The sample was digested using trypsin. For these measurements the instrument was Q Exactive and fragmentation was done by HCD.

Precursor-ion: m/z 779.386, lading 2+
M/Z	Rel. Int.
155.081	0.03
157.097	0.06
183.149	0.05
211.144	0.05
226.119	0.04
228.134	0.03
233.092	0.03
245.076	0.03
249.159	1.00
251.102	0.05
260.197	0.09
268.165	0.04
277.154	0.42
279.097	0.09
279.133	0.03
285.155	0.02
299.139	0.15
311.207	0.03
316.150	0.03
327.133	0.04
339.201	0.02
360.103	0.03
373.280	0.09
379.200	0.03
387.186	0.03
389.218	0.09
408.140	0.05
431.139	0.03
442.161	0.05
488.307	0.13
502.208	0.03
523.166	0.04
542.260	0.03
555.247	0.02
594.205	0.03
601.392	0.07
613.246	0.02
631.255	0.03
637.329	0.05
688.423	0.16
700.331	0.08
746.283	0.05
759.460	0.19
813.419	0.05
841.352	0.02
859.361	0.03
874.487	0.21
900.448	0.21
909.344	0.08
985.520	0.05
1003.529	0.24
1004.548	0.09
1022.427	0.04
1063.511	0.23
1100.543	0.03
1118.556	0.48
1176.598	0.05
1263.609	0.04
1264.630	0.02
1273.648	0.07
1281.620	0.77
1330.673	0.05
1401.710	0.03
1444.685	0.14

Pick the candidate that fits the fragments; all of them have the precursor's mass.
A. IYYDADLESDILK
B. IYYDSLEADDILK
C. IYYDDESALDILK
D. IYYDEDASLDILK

D, IYYDEDASLDILK. Compare the matched b and y ions: 9 for A, 9 for B, 11 for C and 13 for D.

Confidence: 99%
Ion assignments: 249.16 -> a2, 1281.62 -> y11, 1118.56 -> y10, 277.15 -> b2, 1003.53 -> y9, 874.49 -> y8, 759.46 -> y7, 688.42 -> y6, 299.14 -> internal YY-CO, 1444.69 -> y12, 488.31 -> y4, 260.20 -> y2, 279.10 -> internal YD, 373.28 -> y3, 601.39 -> y5, 985.52 -> y9-H2O, 442.16 -> internal YYD, 251.10 -> internal YD-CO, 408.14 -> internal YDE, 1263.61 -> y11-H2O, 523.17 -> internal YDED, 327.13 -> internal YY, 245.08 -> internal DE, 431.14 -> internal DEDA, 1100.54 -> y10-H2O, 387.19 -> internal DASL, 316.15 -> internal SLD, 360.10 -> internal DED, 555.25 -> b4
Probably co-isolated: GVAGPLYSISAYTMK [z=2] - 157.10 -> b2, 228.13 -> b3, 285.16 -> b4, 379.20 -> y3, 542.26 -> y4, 700.33 -> y6, 813.42 -> y7, 900.45 -> y8, 1063.51 -> y9, 1176.60 -> y10, 1273.65 -> y11, 1330.67 -> y12, 1401.71 -> y13